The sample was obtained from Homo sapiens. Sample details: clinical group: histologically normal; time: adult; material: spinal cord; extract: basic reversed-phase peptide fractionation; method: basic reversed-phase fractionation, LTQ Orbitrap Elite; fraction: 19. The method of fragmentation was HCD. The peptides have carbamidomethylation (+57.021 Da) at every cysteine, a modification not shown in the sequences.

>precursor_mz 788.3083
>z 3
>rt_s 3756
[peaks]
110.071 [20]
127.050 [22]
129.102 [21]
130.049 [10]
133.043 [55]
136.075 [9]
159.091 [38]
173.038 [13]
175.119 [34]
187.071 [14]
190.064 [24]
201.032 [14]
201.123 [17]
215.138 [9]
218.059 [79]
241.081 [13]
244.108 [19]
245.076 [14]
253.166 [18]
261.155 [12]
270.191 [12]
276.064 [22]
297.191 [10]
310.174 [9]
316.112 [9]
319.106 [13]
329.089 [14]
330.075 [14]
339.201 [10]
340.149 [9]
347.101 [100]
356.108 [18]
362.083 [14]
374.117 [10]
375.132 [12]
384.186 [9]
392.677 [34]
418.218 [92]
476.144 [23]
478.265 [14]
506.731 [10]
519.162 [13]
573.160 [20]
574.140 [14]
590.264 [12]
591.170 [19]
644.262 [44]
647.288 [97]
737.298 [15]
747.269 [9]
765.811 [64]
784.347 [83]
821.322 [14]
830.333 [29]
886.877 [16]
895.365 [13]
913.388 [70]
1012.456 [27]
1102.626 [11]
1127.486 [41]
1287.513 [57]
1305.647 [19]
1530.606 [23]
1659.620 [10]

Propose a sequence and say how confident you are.
CGEEDLEGWCDVEHGGDGWR (secure)

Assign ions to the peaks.
- immonium H, 110.071
- a1, 133.043
- immonium W, 159.091
- y1, 175.119
- int. GE, 187.071
- a2, 190.064
- b2, 218.059
- int. GW, 244.108
- int. ED, 245.076
- int. CD, 276.064
- int. GEE, 316.112
- a3, 319.106
- b3-H2O, 329.089
- b3, 347.101
- int. EED-H2O, 356.108
- int. EED, 374.117
- int. CDV, 375.132
- y7 2+, 392.677
- y3, 418.218
- b4, 476.144
- y9 2+, 506.731
- int. GWCD, 519.162
- b5-H2O, 573.160
- y5, 590.264
- b5, 591.170
- y11 2+, 644.262
- y6, 647.288
- y12 2+, 737.298
- y13 2+, 765.811
- y7, 784.347
- y14-H2O 2+, 821.322
- y14 2+, 830.333
- y15 2+, 886.877
- y8, 913.388
- y9, 1012.456
- y10, 1127.486
- y11, 1287.513
- y13, 1530.606

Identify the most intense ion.
The ion observed at m/z 347.101 is b3. It represents the first 3 residues (CGE), charge 1+.

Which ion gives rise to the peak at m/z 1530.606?
What appears at m/z 1530.606 is y13, namely the last 13 residues (GWCDVEHGGDGWR), charge 1+.